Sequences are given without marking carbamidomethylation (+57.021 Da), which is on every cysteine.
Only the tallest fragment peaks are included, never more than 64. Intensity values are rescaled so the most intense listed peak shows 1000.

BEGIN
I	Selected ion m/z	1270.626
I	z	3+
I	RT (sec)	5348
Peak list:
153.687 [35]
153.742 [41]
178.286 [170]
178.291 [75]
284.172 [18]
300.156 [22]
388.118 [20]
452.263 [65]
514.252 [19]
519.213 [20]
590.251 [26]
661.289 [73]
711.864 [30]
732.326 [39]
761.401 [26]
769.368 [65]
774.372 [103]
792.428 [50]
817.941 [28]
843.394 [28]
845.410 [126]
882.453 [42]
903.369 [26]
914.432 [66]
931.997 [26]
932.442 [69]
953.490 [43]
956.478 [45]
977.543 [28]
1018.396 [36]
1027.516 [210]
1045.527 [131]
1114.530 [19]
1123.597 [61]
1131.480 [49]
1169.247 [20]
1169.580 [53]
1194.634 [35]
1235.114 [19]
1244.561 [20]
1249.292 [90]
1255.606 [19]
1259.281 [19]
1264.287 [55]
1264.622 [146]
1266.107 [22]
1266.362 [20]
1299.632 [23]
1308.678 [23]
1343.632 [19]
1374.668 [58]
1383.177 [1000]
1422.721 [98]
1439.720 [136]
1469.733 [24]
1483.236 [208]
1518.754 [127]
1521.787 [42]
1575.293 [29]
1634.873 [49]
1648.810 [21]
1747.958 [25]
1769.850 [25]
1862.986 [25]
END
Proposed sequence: AAIEEM[+15.9949]LASLPAEW[+31.9898]CNIDILVNNAGLALGMEPAHK
Assignment confidence: 70%
Peak identities: 284.172 y2, 452.263 y4, 514.252 b5, 519.213 internal IEEM[+15.9949], 661.289 b6, 711.864 y14^2, 761.401 y15^2, 769.368 y7, 774.372 b7, 817.941 y16^2, 845.410 b8, 882.453 y8, 914.432 b9-H2O, 931.997 y18^2, 932.442 b9, 953.490 y9, 1027.516 b10-H2O, 1045.527 b10, 1123.597 y11, 1194.634 y12, 1249.292 p-CH4SO^3, 1264.622 p-H2O^3, 1308.678 y13, 1374.668 y25-NH3^2, 1383.177 y25^2, 1422.721 y14, 1439.720 y26^2, 1483.236 y27^2, 1518.754 y28^2, 1521.787 y15, 1575.293 y29^2, 1634.873 y16, 1648.810 y30^2, 1747.958 y17, 1862.986 y18

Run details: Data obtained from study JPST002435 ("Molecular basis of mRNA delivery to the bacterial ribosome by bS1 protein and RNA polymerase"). organism=Escherichia coli. The sample: fraction: peptide SEC fraction 5. Protein digestion was performed with trypsin. Setup: Orbitrap Fusion Lumos, HCD.